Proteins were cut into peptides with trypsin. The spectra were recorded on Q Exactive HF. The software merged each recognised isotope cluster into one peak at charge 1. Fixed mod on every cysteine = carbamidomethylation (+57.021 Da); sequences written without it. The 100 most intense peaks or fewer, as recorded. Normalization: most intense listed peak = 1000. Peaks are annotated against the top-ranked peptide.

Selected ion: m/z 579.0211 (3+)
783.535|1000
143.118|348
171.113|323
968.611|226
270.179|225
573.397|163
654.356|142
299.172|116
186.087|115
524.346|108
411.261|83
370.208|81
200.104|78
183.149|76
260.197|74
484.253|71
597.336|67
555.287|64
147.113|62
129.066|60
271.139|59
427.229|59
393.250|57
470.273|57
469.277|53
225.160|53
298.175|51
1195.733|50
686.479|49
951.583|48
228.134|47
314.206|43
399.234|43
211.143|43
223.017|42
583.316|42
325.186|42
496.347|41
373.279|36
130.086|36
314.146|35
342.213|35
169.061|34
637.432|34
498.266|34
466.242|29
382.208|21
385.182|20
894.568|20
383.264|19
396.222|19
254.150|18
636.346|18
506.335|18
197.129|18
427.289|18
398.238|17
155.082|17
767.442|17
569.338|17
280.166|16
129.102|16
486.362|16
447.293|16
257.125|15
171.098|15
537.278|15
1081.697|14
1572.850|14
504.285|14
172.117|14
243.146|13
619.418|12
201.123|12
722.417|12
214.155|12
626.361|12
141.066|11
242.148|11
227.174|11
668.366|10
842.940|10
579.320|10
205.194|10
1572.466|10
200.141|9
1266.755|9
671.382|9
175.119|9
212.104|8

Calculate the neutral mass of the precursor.
The m/z less the proton mass (1.00728), all multiplied by 3, is 1734.041 Da.

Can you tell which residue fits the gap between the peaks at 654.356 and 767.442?
The spacing of 113.086 matches leucine or isoleucine (L/I), whose residue mass is 113.084.

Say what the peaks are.
y1 +K = 147.11; y2 +L = 260.20; y3 +L = 373.28; y4 +L = 486.36; y5 +S = 573.40; y6 +L = 686.48; y7 +P = 783.54; y9 +GQ = 968.61; y10 +I = 1081.70; y12 +GG = 1195.73; b2 +AV = 171.11; b3 +V = 270.18; b5 +AG = 398.24; b6 +A = 469.28; b8 +AG = 597.34; b9 +G = 654.36; b10 +I = 767.44; y1-18 = 129.10; y1-17 = 130.09; y7-18^2 = 383.26; y8-17 = 894.57; y8-18^2 = 447.29; y9-17 = 951.58; b9-18 = 636.35; a2 = 143.12; a8 = 569.34; a9 = 626.36; internal AG = 129.07; internal PL-28 = 183.15; internal GQ = 186.09; internal AGA = 200.10; internal LS = 201.12; internal PL = 211.14; internal LL = 227.17; internal VAG = 228.13; internal GAAG = 257.13; internal AGAA = 271.14; internal PLS-18 = 280.17; internal PLS = 298.18; internal IGQ = 299.17; internal LSL = 314.21; internal IGQP = 396.22; internal PLSL = 411.26; internal LSLL = 427.29; internal PLSLL = 524.35; internal PLSLLL = 637.43; b2 iso1 = 172.12

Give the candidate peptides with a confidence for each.
1) AVVAGAAGGIGQPLSLLLK - 0.99